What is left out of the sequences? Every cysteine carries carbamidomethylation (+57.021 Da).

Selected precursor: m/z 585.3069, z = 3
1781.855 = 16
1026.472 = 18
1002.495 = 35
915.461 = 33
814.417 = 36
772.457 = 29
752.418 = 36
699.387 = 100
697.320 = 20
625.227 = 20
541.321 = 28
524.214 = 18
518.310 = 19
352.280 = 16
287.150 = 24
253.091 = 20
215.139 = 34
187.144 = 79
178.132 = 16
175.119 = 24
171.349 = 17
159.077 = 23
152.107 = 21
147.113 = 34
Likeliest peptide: LTFRPHSTDSATHRK
How sure: 0.99
Chemical formula: C75H120N26O23
Calculated mass: 1752.9020 Da
Error: -1.8 ppm
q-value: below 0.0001
Species: Homo sapiens
Peak identities: y1 = 147.113, internal SA = 159.077, a2 = 187.144, b2 = 215.139, b4 = 518.310, y4 = 541.321, y6 = 699.387, b6 = 752.418, y7 = 814.417, y8 = 915.461, y9 = 1002.495

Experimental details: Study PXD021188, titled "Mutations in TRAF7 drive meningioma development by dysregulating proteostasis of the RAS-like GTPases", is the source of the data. The sample was prepared from Homo sapiens. Conditions of this sample: material: primary meningeal cells; extract: tryptic digest, total proteome. Enzymatic digestion was performed using trypsin. The instrument was Q Exactive HF.